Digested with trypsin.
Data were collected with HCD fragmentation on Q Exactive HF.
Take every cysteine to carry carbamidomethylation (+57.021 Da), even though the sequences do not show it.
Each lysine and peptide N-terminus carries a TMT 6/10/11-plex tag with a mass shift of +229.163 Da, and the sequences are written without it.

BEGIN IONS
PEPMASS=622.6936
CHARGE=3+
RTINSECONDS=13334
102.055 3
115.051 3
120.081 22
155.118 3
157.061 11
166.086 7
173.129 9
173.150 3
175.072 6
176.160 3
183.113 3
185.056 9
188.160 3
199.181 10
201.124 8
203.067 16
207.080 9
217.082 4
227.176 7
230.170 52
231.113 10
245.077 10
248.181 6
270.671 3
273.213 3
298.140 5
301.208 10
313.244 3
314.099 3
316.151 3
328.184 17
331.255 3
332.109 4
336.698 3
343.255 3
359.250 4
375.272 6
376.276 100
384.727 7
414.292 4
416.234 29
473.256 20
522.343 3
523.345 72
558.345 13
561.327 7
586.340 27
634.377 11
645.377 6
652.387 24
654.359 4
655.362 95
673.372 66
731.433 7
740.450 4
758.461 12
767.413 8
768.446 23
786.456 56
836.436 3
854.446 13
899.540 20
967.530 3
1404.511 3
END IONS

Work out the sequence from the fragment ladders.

Precursor record: m/z 622.6936 | charge 3+ | neutral mass 1865.059 Da.

We read the y series from the C-terminus, starting from water plus a proton (19.018):
y1 376.276: +357.258 = K(+229.16)
y2 523.345: +147.069 = F
y3 652.387: +129.042 = E
y4 767.413: +115.026 = D
y5 854.446: +87.033 = S
y6 967.530: +113.084 = L/I
Interval from the last y ion to the full peptide (MH+): 898.54 = residues not identified by this step

b series (read from the N-terminus; start 1.007, a proton):
b1 301.208: +300.201 = A with the terminal +229.16
b2 416.234: +115.026 = D
b3 473.256: +57.022 = G
b4 586.340: +113.084 = L/I
b5 673.372: +87.032 = S
b6 786.456: +113.084 = L/I
b7 899.540: +113.084 = L/I

Peptide matched to the spectrum: ADGLSLILSDEFK, computed mass 1865.055 Da. The steps do not tell L from I, so the letters chosen there are not shown by the ladders.

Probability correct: 99%
Fragment assignments: 376.28 is y1; 523.35 is y2; 652.39 is y3; 767.41 is y4; 854.45 is y5; 967.53 is y6; 301.21 is b1; 416.23 is b2; 473.26 is b3; 586.34 is b4; 673.37 is b5; 786.46 is b6; 899.54 is b7; 359.25 is y1-NH3; 634.38 is y3-H2O; 836.44 is y5-H2O; 655.36 is b5-H2O; 768.45 is b6-H2O; 273.21 is a1; 558.35 is a4; 645.38 is a5; 758.46 is a6; 173.13 is internal LS-CO; 175.07 is internal SD-CO; 183.11 is internal LS-H2O; 185.06 is internal SD-H2O; 199.18 is internal LI-CO; 201.12 is internal LS; 203.07 is internal SD; 217.08 is internal DE-CO; 227.18 is internal LI; 245.08 is internal DE; 298.14 is internal LSD-H2O; 314.10 is internal SDE-H2O; 316.15 is internal LSD; 332.11 is internal SDE; 102.06 is imm E; 120.08 is imm F; 230.17 is intact tag